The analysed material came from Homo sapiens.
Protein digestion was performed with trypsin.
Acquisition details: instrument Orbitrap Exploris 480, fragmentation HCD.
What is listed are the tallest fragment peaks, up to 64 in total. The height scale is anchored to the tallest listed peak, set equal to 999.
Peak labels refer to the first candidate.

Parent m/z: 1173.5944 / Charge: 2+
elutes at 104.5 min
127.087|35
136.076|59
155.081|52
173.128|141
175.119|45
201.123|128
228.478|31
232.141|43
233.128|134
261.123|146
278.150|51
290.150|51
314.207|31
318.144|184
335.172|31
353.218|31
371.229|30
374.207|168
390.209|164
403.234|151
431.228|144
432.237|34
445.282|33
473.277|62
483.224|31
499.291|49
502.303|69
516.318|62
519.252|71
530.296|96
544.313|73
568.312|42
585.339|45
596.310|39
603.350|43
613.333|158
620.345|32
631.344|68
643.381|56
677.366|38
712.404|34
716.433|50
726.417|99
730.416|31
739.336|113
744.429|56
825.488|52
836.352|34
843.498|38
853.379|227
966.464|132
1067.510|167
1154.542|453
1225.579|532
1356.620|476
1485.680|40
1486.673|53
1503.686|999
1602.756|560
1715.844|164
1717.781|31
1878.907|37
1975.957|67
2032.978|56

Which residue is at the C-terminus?
That is arginine (R).

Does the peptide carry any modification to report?
No, none.

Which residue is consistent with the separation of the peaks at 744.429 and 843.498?
With a residue mass of 99.068, valine (V) matches the gap of 99.069.

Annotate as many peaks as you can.
| m/z | ion |
|---|---|
| 175.119 | y1 +R |
| 232.141 | y2 +G |
| 390.209 | y4 +GT |
| 519.252 | y5 +E |
| 739.336 | y7 +GY |
| 853.379 | y8 +N |
| 966.464 | y9 +I |
| 1067.510 | y10 +T |
| 1154.542 | y11 +S |
| 1225.579 | y12 +A |
| 1356.620 | y13 +M |
| 1503.686 | y14 +F |
| 1602.756 | y15 +V |
| 1715.844 | y16 +L |
| 1878.907 | y17 +Y |
| 1975.957 | y18 +P |
| 2032.978 | y19 +G |
| 201.123 | b2 +SL |
| 314.207 | b3 +L |
| 371.229 | b4 +G |
| 631.344 | b6 +PY |
| 744.429 | b7 +L |
| 843.498 | b8 +V |
| 836.352 | y8-NH3 |
| 1485.680 | y14-H2O |
| 1486.673 | y14-NH3 |
| 353.218 | b4-H2O |
| 613.333 | b6-H2O |
| 726.417 | b7-H2O |
| 825.488 | b8-H2O |
| 173.128 | a2 |
| 603.350 | a6 |
| 716.433 | a7 |
| 127.087 | internal GP-CO |
| 155.081 | internal GP |
| 233.128 | internal PY-CO |
| 261.123 | internal PY |
| 318.144 | internal GPY |
| 374.207 | internal PYL |
| 431.228 | internal LGPY |
| 473.277 | internal PYLV |
| 620.345 | internal PYLVF |
| 136.076 | immonium Y |

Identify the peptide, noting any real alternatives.
SLLGPYLVFMASTINGYEGTGR (0.99)

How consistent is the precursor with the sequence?
Compared with the calculated m/z (1173.5936), the error amounts to +0.7 ppm.